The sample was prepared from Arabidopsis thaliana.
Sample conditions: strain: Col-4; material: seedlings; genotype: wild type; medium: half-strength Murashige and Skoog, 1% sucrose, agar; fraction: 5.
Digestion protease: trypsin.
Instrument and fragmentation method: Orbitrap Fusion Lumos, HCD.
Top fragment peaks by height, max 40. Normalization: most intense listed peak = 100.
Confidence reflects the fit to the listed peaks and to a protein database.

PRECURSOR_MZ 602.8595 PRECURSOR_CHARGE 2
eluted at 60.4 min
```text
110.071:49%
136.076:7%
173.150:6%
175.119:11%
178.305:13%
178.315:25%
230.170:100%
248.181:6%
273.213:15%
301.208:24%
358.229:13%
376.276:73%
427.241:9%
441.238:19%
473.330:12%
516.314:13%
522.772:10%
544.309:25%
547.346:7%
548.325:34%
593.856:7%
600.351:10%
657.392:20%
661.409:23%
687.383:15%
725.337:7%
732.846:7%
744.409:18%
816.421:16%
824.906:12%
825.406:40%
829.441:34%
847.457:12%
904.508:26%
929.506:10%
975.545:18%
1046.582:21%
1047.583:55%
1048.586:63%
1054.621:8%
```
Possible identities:
1) [TMT6plex]-AGWLGDK[TMT6plex] (confidence 95%)
PTMs: a TMT 6/10/11-plex tag on the N-terminus and a TMT 6/10/11-plex tag on K7; Molecular formula: C50[13C]8H91N11[15N]2O14; Matched intensity: 46%; Cleavages seen: 5 of 6; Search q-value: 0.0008; Precursor neutral mass: 1203.704 Da
Fragment annotation:
```text
110.071:49% unknown
136.076:7% unknown
173.150:6% unknown
175.119:11% unknown
178.305:13% unknown
178.315:25% unknown
230.170:100% whole tag
248.181:6% unknown
273.213:15% a1
301.208:24% b1
358.229:13% b2
376.276:73% y1
427.241:9% unknown
441.238:19% unknown
473.330:12% unknown
516.314:13% a3
522.772:10% unknown
544.309:25% b3
547.346:7% unknown
548.325:34% y3
593.856:7% precursor-H2O^2+
600.351:10% unknown
657.392:20% b4
661.409:23% y4
687.383:15% unknown
725.337:7% unknown
732.846:7% unknown
744.409:18% unknown
816.421:16% unknown
824.906:12% unknown
825.406:40% unknown
829.441:34% b6
847.457:12% unknown
904.508:26% y6
929.506:10% unknown
975.545:18% unknown
1046.582:21% unknown
1047.583:55% unknown
1048.586:63% unknown
1054.621:8% unknown
```